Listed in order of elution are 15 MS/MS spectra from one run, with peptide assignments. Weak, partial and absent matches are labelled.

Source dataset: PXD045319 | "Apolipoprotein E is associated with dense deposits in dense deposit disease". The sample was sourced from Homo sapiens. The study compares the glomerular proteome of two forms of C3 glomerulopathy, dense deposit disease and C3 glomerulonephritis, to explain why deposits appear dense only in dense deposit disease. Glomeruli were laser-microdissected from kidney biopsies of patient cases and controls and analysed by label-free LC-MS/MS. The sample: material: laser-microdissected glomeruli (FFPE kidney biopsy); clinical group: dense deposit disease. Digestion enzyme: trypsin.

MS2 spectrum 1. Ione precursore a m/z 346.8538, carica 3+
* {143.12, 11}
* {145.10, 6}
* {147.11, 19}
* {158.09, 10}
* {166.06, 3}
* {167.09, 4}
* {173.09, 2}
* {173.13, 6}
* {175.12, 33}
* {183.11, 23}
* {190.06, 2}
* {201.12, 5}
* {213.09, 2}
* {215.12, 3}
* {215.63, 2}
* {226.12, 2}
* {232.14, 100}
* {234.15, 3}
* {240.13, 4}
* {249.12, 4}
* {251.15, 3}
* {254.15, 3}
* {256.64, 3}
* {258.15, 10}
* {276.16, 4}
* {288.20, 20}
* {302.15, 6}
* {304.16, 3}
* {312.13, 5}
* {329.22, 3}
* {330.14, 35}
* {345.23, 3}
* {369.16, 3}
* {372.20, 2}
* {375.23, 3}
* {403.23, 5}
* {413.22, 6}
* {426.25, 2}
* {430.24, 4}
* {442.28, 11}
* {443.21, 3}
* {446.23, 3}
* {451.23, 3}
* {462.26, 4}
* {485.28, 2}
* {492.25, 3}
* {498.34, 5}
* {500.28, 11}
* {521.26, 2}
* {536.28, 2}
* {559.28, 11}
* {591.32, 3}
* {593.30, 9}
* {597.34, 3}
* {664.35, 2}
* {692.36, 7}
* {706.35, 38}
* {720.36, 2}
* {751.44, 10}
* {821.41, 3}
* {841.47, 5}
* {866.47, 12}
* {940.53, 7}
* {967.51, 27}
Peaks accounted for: y(1) 147.11, y(2) 276.16, y(3) 375.23, y(6) 751.44, y(6)^3+ 251.15, y(7) 866.47, y(8) 967.51, b(2) 173.09, y(2)-H2O 258.15, a(2) 145.10
Sequence: ATDKTFVEK
Probability correct: 60%
Other contenders: ATDK[Methyl]SFVEK - 15%
More than one peptide fits the precursor and some of the fragments.
Neutral mass: 1037.540 Da

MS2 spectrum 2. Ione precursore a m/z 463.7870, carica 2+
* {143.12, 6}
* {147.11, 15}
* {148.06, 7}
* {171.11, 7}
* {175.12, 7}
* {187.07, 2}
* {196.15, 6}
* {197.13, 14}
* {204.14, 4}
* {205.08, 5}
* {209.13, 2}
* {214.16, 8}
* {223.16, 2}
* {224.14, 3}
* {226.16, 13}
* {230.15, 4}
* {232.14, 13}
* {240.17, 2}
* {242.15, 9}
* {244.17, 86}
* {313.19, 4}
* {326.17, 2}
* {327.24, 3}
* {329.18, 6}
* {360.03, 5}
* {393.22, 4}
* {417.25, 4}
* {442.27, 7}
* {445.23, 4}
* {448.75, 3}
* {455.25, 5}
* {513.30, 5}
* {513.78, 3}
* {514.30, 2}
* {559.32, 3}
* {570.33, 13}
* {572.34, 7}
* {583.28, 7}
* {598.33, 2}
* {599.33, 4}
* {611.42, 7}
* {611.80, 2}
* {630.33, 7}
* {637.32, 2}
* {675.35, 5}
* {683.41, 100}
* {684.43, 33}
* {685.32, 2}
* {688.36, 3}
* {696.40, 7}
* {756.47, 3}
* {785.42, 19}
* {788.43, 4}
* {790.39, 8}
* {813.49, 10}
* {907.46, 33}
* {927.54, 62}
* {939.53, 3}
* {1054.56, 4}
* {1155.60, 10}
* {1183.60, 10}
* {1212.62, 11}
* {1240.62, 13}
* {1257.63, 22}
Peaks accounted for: y(1) 147.11, y(2) 244.17, y(5) 572.34, y(7) 756.47, y(8) 813.49, b(2) 171.11, b(3) 242.15, b(7) 683.41, y(2)-H2O 226.16, b(3)-H2O 224.14, a(2) 143.12, a(3) 214.16, int. GAIA 313.19, int. IAK[Methyl] 327.24, int. AK[Methyl]D 329.18, int. IAK[Methyl]D 442.27
Sequence: LGAIAK[Methyl]DPK
Probability correct: 75%
Other contenders: LGAIAKD[Methyl]PK - 10%
Same sequence; the site is what is uncertain.
Neutral mass: 925.559 Da

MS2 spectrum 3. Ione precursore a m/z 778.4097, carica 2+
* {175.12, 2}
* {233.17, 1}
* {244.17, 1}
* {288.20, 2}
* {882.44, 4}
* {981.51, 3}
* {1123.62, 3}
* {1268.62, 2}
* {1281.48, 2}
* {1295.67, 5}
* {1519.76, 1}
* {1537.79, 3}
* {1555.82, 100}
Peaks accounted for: y(1) 175.12, y(2) 288.20, y(8) 882.44, y(9) 981.51, y(10) 1123.62, y(12) 1295.67, b(12) 1268.62, a(2) 233.17, prec 1555.82
Sequence: FLGDK[Methyl]VTSYGGELR
Probability correct: 40%
Neutral mass: 1554.805 Da

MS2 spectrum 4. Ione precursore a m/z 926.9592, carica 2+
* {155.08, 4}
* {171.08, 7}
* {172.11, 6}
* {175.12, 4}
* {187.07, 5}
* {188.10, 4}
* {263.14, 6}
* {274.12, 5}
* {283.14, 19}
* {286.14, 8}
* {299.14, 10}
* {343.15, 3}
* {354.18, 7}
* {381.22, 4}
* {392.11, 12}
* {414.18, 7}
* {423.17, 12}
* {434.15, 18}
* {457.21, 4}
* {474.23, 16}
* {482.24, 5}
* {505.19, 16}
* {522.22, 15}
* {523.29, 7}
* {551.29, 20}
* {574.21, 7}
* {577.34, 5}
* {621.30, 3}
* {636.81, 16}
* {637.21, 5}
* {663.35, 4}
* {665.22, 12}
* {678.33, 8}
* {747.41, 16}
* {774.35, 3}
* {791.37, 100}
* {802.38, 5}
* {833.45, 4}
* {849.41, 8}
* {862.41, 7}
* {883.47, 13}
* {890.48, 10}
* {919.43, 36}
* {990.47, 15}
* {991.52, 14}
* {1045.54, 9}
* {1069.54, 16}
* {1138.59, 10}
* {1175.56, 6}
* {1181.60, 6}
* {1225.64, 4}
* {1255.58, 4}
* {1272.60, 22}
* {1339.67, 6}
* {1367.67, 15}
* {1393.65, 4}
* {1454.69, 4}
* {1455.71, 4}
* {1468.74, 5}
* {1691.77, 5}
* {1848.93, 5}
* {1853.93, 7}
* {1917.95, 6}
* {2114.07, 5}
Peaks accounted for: y(5) 663.35, y(7) 833.45, y(8) 890.48, y(9) 991.52, y(10) 1138.59, y(11) 1225.64, y(12) 1339.67, y(13) 1454.69, b(2) 187.07, b(3) 286.14, b(8) 862.41, b(4)-H2O 381.22
Sequence: GEVLDNSFTGGIC[Carbamidomethyl]K[Formyl]TVK
Probability correct: 20%
Other contenders: GEVLDNSFTGGIC[Carbamidomethyl]KTVK[Formyl] - 20%
Same sequence; the site is what is uncertain.
Neutral mass: 1851.904 Da

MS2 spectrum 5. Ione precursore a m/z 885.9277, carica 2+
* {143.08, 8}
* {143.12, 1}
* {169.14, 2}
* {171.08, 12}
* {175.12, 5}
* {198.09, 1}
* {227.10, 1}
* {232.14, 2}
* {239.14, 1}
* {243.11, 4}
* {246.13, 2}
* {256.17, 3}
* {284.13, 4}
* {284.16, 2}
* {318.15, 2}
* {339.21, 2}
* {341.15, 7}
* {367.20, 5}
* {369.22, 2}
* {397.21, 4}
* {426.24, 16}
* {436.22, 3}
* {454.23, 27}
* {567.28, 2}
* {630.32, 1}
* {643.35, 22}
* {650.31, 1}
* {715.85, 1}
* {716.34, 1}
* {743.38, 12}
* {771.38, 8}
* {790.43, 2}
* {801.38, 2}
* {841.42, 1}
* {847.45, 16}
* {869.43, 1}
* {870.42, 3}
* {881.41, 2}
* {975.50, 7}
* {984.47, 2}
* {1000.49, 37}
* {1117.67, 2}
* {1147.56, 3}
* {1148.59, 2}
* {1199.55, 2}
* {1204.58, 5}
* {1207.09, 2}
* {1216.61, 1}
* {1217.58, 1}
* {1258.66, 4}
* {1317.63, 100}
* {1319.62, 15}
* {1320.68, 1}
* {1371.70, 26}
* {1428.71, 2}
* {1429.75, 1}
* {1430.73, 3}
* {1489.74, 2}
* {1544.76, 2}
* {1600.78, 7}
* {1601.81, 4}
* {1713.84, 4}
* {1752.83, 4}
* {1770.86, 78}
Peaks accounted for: y(1) 175.12, y(7) 743.38, y(10) 1000.49, y(11) 1147.56, y(12) 1204.58, y(13) 1317.63, y(14) 1430.73, y(14)^2+ 715.85, y(16) 1600.78, y(17) 1713.84, b(2) 171.08, b(3) 284.13, b(4) 341.15, b(5) 454.23, b(6) 567.28, b(8) 771.38, y(9)-H2O 869.43, y(9)-NH3 870.42, y(13)-H2O^2+ 650.31, b(5)-H2O 436.22, a(2) 143.08, a(5) 426.24, prec 1770.86, int. P[Oxidation]P[Oxidation] 227.10, int. P[Oxidation]GL 284.16, int. P[Oxidation]GF 318.15, int. P[Oxidation]P[Oxidation]GL 397.21
Sequence: GP[Oxidation]P[Oxidation]GLP[Oxidation]GFP[Oxidation]GSP[Oxidation]GPMGIR
Probability correct: 60%
Other contenders: GP[Oxidation]P[Oxidation]GLP[Oxidation]GFP[Oxidation]GSPGPM[Oxidation]GIR - 10%
Same sequence; the site is what is uncertain.
Neutral mass: 1769.841 Da

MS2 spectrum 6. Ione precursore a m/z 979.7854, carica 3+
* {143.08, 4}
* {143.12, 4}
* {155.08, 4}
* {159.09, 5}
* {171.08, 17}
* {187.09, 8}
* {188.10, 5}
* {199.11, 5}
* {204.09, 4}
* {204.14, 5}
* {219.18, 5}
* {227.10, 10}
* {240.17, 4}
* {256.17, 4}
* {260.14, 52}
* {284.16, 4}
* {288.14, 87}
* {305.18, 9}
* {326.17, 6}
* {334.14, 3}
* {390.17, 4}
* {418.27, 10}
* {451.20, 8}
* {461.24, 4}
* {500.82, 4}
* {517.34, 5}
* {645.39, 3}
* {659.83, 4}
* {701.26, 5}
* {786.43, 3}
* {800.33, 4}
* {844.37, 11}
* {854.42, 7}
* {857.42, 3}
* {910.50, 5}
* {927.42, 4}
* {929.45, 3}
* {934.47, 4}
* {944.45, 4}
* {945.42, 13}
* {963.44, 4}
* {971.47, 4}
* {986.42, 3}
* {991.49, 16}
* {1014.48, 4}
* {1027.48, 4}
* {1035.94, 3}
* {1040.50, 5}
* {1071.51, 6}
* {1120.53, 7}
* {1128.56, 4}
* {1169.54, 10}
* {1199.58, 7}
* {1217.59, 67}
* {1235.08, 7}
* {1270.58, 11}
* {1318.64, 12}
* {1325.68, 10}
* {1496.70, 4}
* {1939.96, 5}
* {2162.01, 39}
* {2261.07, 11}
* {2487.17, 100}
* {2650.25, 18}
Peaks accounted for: y(2) 204.14, y(3) 305.18, y(4) 418.27, y(5) 517.34, y(6) 645.39, y(8) 934.47, y(9) 991.49, y(10) 1120.53, y(11) 1217.59, y(12) 1318.64, y(12)^2+ 659.83, y(18) 2162.01, y(19) 2261.07, y(21) 2487.17, y(22) 2650.25, b(2) 288.14, b(3) 451.20, y(11)-H2O 1199.58, y(21)-H2O^2+ 1235.08, a(2) 260.14, int. TP 199.11, int. PE 227.10, int. PK[Methyl] 240.17, int. PEV 326.17, int. YPE 390.17, int. PEGC[Carbamidomethyl]EQ 701.26, int. PK[Methyl]C[Carbamidomethyl]EWE 844.37, imm(W) 159.09
Sequence: TWYPEVPK[Methyl]C[Carbamidomethyl]EWETPEGC[Carbamidomethyl]EQVLTGK
Probability correct: 60%
Other contenders: TWYPEVPKC[Carbamidomethyl]EWE[Methyl]TPEGC[Carbamidomethyl]EQVLTGK - 15%; TWYPEVPKC[Carbamidomethyl]E[Methyl]WETPEGC[Carbamidomethyl]EQVLTGK - 15%
Same sequence; the site is what is uncertain.
Neutral mass: 2936.334 Da

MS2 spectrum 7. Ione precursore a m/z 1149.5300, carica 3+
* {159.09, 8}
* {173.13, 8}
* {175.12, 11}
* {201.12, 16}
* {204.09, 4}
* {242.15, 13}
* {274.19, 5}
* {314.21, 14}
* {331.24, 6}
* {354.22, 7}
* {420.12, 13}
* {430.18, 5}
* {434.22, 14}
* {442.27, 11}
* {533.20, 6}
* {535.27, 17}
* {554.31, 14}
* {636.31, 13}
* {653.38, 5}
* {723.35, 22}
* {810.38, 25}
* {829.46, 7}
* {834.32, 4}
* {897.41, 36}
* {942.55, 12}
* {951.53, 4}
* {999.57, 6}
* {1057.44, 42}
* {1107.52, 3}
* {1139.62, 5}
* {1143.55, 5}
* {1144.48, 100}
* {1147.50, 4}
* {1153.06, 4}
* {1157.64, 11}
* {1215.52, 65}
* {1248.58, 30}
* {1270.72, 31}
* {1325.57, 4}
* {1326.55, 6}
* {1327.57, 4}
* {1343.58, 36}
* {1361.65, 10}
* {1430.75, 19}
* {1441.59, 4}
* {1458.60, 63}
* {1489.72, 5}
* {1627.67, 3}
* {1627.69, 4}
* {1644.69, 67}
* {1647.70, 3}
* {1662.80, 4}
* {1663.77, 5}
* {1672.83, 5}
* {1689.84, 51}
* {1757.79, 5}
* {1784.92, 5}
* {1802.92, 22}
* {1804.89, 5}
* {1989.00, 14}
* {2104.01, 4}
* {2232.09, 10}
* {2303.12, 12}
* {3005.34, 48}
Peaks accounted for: y(1) 175.12, y(2) 274.19, y(3) 434.22, y(4) 535.27, y(5) 636.31, y(6) 723.35, y(7) 810.38, y(8) 897.41, y(9) 1057.44, y(10) 1144.48, y(11) 1215.52, y(12) 1343.58, y(13) 1458.60, y(14) 1644.69, y(27) 3005.34, b(2) 201.12, b(3) 314.21, b(4) 442.27, b(8) 942.55, b(9) 999.57, b(11) 1157.64, b(12) 1270.72, b(13) 1430.75, b(16) 1689.84, b(17) 1802.92, b(18) 1989.00, b(20) 2232.09, b(21) 2303.12, y(12)-H2O 1325.57, b(11)-H2O 1139.62, b(17)-H2O 1784.92, b(21)-NH3^2+ 1143.55, a(2) 173.13, int. LQ 242.15, int. PNK[Methyl] 354.22, int. C[Carbamidomethyl]SGD 420.12, int. WDQ 430.18, imm(W) 159.09
Sequence: SLLQPNK[Methyl]FGGTIC[Carbamidomethyl]SGDIWDQASC[Carbamidomethyl]SSSTTC[Carbamidomethyl]VR
Probability correct: 80%
Neutral mass: 3445.568 Da

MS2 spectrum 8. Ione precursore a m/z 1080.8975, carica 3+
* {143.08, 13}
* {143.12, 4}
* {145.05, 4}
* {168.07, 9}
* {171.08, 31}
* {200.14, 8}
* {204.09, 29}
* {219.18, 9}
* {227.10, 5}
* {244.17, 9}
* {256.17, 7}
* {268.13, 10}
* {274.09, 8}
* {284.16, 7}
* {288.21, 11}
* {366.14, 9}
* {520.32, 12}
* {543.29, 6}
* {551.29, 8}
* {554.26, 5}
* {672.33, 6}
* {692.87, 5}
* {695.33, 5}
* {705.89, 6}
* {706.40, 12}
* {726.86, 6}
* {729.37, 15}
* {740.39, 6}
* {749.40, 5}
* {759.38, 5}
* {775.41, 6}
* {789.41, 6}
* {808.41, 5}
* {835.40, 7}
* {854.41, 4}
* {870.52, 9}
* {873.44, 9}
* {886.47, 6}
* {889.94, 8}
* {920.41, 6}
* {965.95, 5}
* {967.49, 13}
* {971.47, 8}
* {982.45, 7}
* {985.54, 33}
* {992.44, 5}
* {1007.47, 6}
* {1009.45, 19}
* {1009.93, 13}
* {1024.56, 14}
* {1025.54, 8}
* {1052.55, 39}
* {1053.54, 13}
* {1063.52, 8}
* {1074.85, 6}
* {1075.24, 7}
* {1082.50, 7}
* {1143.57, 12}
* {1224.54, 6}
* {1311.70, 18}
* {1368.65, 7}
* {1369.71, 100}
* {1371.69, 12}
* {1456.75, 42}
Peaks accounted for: y(2) 244.17, y(5) 543.29, y(6) 672.33, y(13) 1369.71, y(14) 1456.75, b(4) 520.32, b(8) 870.52, b(9) 985.54, b(12) 1311.70, b(13)^2+ 705.89, b(14)^2+ 749.40, b(14)-H2O^2+ 740.39, prec-NH3^3+ 1075.24
Sequence: K[Methyl]YTLPPGVDPTQVSSSLSPEGTLTVEAPMPK
Probability correct: 40%
Neutral mass: 3239.671 Da

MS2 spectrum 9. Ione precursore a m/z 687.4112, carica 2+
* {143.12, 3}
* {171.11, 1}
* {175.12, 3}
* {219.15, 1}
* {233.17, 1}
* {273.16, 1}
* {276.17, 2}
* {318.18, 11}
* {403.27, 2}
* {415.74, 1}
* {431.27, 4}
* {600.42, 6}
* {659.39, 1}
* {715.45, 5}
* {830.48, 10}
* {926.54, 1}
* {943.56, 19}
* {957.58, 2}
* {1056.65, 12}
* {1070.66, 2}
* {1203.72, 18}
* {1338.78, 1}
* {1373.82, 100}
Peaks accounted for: y(1) 175.12, y(5) 600.42, y(6) 715.45, y(7) 830.48, y(7)^2+ 415.74, y(8) 943.56, y(9) 1056.65, y(10) 1203.72, b(2) 171.11, b(3) 318.18, b(4) 431.27, y(8)-NH3 926.54, a(2) 143.12, a(4) 403.27, prec 1373.82
Sequence: GLFIIDDK[Methyl]GILR
Probability correct: 85%
PTMs: methylation on K8
Chemical formula: C64H108N16O17
Share of listed intensity explained: 94%
Backbone bonds with an ion: 7 of 11
Neutral mass: 1372.808 Da
Residues the ladder does not order: G1-L2, K8-L11

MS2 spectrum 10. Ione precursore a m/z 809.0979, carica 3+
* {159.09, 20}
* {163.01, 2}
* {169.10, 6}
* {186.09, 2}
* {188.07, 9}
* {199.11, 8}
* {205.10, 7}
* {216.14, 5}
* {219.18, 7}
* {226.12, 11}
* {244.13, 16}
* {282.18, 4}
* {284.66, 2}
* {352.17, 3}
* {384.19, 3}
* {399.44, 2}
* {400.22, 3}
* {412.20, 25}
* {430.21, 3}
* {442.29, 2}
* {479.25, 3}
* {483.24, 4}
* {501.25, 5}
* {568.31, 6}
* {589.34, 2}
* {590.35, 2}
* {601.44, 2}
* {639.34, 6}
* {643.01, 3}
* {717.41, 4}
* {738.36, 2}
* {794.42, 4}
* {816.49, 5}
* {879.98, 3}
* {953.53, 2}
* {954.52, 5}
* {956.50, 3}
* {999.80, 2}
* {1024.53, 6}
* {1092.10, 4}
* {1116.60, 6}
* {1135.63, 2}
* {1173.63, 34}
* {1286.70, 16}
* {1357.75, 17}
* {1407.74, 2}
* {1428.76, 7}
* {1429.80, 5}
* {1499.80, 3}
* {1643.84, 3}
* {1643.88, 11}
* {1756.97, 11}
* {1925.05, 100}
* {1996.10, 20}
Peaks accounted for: y(5) 589.34, y(6) 717.41, y(7) 816.49, y(8) 953.53, y(9) 1116.60, y(10) 1173.63, y(11) 1286.70, y(12) 1357.75, y(13) 1428.76, y(14) 1499.80, y(16) 1643.88, y(17) 1756.97, y(19) 1925.05, y(20) 1996.10, b(2) 244.13, b(3) 430.21, b(4) 501.25, y(19)-NH3^2+ 954.52, b(2)-H2O 226.12, b(3)-H2O 412.20, b(4)-H2O 483.24, a(2) 216.14, int. AP 169.10, int. FG 205.10, int. PAL 282.18, imm(W) 159.09
Sequence: [Carbamidomethyl]-VSWAPALGSAAALGYHVQFGPLR
Probability correct: 60%
Neutral mass: 2424.272 Da

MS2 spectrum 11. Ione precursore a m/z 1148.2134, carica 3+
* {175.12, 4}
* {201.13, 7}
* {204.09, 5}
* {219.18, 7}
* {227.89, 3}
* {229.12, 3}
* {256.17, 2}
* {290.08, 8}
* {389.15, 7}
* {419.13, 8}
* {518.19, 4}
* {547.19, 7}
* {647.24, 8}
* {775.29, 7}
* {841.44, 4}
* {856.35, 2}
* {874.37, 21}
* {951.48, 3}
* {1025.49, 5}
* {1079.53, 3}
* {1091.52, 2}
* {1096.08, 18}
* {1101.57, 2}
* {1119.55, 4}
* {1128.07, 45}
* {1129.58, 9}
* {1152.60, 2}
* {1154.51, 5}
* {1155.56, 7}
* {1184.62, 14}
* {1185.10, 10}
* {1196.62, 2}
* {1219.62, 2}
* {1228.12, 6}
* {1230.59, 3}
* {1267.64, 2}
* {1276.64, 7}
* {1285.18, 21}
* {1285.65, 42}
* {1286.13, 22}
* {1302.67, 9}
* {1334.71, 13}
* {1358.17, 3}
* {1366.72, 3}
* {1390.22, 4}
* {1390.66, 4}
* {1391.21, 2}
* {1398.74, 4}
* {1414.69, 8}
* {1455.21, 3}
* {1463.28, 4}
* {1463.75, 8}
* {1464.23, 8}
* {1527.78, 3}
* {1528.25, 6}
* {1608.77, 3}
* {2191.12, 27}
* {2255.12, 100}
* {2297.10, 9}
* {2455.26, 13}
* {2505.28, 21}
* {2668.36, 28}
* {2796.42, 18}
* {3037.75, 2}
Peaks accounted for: y(1) 175.12, y(8) 1025.49, y(9) 1154.51, y(10) 1267.64, y(11) 1414.69, y(19)^2+ 1079.53, y(20) 2255.12, y(20)^2+ 1128.07, y(21)^2+ 1184.62, y(22) 2455.26, y(22)^2+ 1228.12, y(24) 2668.36, y(24)^2+ 1334.71, y(25) 2796.42, y(27)^2+ 1527.78, b(2) 229.12, b(3) 389.15, b(4) 518.19, b(5) 647.24, b(6) 775.29, b(7) 874.37, y(20)-CH4SO 2191.12, y(20)-NH3^2+ 1119.55, y(22)-NH3^2+ 1219.62, y(23)-CH4SO 2505.28, y(23)-NH3^2+ 1276.64, y(25)-NH3^2+ 1390.22, b(7)-H2O 856.35, a(2) 201.13, int. C[Carbamidomethyl]E 290.08, int. C[Carbamidomethyl]EE 419.13, int. C[Carbamidomethyl]EEQ 547.19
Sequence: DIC[Carbamidomethyl]EEQVNSLPGSITK[Methyl]AGDFLEANYM[Oxidation]NLQR
Probability correct: 70%
Other contenders: DIC[Carbamidomethyl]EEQVNSLPGSITKAGD[Methyl]FLEANYM[Oxidation]NLQR - 10%
Same sequence; the site is what is uncertain.
Neutral mass: 3441.618 Da

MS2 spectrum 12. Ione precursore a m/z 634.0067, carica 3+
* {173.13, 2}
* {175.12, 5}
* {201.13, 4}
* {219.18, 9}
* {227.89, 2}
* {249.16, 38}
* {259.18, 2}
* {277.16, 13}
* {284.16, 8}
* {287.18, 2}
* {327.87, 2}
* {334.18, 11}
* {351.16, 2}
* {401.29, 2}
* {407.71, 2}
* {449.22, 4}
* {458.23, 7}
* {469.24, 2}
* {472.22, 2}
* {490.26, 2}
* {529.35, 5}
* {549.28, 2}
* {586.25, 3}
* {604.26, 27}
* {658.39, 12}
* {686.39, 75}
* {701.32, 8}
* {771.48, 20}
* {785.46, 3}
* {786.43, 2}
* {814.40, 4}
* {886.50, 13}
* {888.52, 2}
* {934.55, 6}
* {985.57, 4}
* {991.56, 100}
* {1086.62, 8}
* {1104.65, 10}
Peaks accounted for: y(1) 175.12, y(4) 490.26, y(6) 686.39, y(7) 785.46, y(8) 886.50, y(9) 985.57, y(10) 1086.62, b(2) 287.18, b(5) 604.26, b(6) 701.32, b(7) 814.40, b(5)-H2O 586.25, a(2) 259.18
Sequence: [Delta:H(2)C(2)]-LFDSDPITVTVPVEVSR
Probability correct: 85%
PTMs: an acetaldehyde adduct on the N-terminus
Share of listed intensity explained: 37%
Backbone bonds with an ion: 10 of 16
Neutral mass: 1898.998 Da
Residues the ladder does not order: L1-F2, D3-D5, P12-V13, E14-S16

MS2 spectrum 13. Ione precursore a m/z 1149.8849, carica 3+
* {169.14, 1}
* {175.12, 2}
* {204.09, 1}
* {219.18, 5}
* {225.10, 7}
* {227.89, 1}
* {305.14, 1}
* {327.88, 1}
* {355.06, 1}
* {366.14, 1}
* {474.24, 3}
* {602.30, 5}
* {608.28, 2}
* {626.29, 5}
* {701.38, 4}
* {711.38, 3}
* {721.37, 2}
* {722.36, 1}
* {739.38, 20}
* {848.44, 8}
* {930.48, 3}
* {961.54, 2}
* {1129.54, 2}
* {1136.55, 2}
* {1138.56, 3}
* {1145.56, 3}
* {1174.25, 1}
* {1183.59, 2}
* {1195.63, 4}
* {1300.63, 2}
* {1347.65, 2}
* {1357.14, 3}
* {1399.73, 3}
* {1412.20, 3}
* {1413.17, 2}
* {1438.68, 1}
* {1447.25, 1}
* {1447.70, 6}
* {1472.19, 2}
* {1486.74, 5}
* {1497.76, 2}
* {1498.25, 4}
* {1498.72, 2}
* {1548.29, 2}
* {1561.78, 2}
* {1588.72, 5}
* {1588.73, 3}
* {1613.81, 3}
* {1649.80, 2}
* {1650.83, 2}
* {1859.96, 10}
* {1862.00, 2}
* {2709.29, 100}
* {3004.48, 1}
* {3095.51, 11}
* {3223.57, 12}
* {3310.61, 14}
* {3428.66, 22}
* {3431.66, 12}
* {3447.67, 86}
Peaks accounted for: y(1) 175.12, y(4) 474.24, y(5) 602.30, y(6) 701.38, y(7) 848.44, y(8) 961.54, y(10) 1195.63, y(12) 1399.73, y(13) 1486.74, y(14) 1649.80, y(16) 1859.96, y(16)^2+ 930.48, y(24) 2709.29, y(28) 3095.51, y(28)^2+ 1548.29, y(29) 3223.57, y(30) 3310.61, b(2) 225.10, b(6) 626.29, b(7) 739.38, b(15) 1588.72, b(24)^2+ 1300.63, y(26)-NH3^2+ 1438.68, b(6)-H2O 608.28, b(6)-NH3^2+ 305.14, b(7)-H2O 721.37, b(7)-NH3 722.36, a(7) 711.38, prec 3447.67
Sequence: HSQTTAIPSC[Carbamidomethyl]PEGTVPLYSGFSFLFVQGNQR plus a sodium ion in place of a proton (+21.982 Da), site not determined
Probability correct: 90%
Neutral mass: 3446.633 Da

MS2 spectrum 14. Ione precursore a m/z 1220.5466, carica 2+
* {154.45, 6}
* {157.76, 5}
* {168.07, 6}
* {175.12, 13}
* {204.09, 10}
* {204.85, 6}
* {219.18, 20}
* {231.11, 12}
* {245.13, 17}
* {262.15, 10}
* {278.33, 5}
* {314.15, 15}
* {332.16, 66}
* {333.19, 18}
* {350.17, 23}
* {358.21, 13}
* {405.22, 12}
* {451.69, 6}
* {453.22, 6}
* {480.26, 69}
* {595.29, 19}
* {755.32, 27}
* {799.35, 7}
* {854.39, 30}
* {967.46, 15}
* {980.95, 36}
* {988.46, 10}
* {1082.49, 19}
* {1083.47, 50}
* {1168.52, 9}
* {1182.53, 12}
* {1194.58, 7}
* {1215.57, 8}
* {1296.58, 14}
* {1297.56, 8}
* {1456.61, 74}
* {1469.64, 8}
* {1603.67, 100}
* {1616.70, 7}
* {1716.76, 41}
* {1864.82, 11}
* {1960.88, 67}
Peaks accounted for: y(1) 175.12, y(2) 262.15, y(3) 333.19, y(4) 480.26, y(5) 595.29, y(6) 755.32, y(7) 854.39, y(9) 1082.49, y(12) 1469.64, y(13) 1616.70, b(16) 1960.88, y(2)-NH3 245.13, int. PFL 358.21
Sequence: FSTMPFLFC[Carbamidomethyl]NINNVC[Carbamidomethyl]N[Deamidated]FASR
Probability correct: 90%
PTMs: carbamidomethylation on C9, carbamidomethylation on C15 and deamidation on N16
Chemical formula: C108H158N28O31S3
Share of listed intensity explained: 35%
Backbone bonds with an ion: 10 of 19
Neutral mass: 2439.079 Da
Residues the ladder does not order: F1-L7, C9-I11

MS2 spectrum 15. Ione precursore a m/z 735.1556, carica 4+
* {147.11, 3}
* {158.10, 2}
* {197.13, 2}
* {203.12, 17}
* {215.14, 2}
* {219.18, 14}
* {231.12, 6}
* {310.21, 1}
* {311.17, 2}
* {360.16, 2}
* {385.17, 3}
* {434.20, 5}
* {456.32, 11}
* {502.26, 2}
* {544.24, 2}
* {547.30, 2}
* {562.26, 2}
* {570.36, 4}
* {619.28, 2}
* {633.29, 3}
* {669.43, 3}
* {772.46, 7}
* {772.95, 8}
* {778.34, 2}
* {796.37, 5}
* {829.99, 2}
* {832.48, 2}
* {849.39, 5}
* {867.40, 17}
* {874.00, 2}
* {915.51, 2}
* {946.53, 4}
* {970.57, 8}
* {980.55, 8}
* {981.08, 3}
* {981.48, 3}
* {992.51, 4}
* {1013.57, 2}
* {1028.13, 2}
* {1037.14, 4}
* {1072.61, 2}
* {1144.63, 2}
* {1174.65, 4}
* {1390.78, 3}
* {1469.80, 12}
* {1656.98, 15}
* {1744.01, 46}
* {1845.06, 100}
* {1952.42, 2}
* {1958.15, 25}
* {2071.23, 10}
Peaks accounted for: y(1) 147.11, y(4) 456.32, y(5) 570.36, y(6) 669.43, y(8) 946.53, y(10) 1174.65, y(13)^2+ 772.46, y(14) 1656.98, y(15) 1744.01, y(16) 1845.06, y(17) 1958.15, y(18) 2071.23, b(2) 231.12, b(3) 360.16, b(5) 562.26, b(6) 633.29, b(7) 796.37, b(8) 867.40, y(17)-H2O^2+ 970.57, b(5)-H2O 544.24, b(7)-H2O 778.34, b(8)-H2O 849.39, a(2) 203.12, int. PV 197.13, int. LT 215.14, int. PVI 310.21, int. VNP 311.17, y(13)^2+ M+1 772.95
Sequence: MVETTAYALLTSLNLK[Methyl]DINYVNPVIK
Probability correct: 85%
PTMs: methylation on K16
Chemical formula: C134H221N31O40S
Share of listed intensity explained: 79%
Backbone bonds with an ion: 17 of 25
Neutral mass: 2936.593 Da
Residues the ladder does not order: M1-V2, N14-K16, D17-I18, N19-Y20, P23-I25